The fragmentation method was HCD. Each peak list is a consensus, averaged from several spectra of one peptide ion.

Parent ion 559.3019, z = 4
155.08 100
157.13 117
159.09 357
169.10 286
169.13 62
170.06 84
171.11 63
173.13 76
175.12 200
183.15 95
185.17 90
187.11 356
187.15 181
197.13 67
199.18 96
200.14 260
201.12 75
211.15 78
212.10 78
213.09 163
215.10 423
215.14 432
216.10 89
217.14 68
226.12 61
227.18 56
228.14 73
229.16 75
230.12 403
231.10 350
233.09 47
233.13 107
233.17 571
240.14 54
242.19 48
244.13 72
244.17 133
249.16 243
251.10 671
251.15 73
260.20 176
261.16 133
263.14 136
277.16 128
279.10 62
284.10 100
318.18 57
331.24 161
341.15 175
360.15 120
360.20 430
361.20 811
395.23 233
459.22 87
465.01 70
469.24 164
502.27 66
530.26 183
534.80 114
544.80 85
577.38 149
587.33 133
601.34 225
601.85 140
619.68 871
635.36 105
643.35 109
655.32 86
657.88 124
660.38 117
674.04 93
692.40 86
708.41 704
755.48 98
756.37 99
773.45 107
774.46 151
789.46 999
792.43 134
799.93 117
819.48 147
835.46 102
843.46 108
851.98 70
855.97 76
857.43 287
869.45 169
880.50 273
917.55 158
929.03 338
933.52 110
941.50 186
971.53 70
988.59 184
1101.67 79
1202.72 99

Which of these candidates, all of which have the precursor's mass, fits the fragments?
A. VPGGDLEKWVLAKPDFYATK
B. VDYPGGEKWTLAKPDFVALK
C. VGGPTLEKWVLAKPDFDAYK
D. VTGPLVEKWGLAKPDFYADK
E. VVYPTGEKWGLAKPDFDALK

B, VDYPGGEKWTLAKPDFVALK.

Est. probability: 0.99
Annotation:
* 159.09 = imm(W)
* 187.11 = a2
* 212.10 = PGG internal
* 215.10 = b2
* 242.19 = y2-H2O
* 260.20 = y2
* 318.18 = FVA internal
* 331.24 = y3
* 341.15 = PGGE internal
* 360.15 = b3-H2O
* 395.23 = y7^2
* 459.22 = PDFV internal
* 465.01 = y17^4
* 469.24 = PGGEK internal
* 530.26 = PDFVA internal
* 577.38 = y5
* 587.33 = y16^3
* 619.68 = y17^3
* 643.35 = PDFVAL internal
* 655.32 = PGGEKW internal
* 674.04 = y18^3
* 692.40 = y6
* 789.46 = y7
* 851.98 = y15^2
* 880.50 = y16^2
* 917.55 = y8
* 929.03 = y17^2
* 988.59 = y9
* 1101.67 = y10
* 1202.72 = y11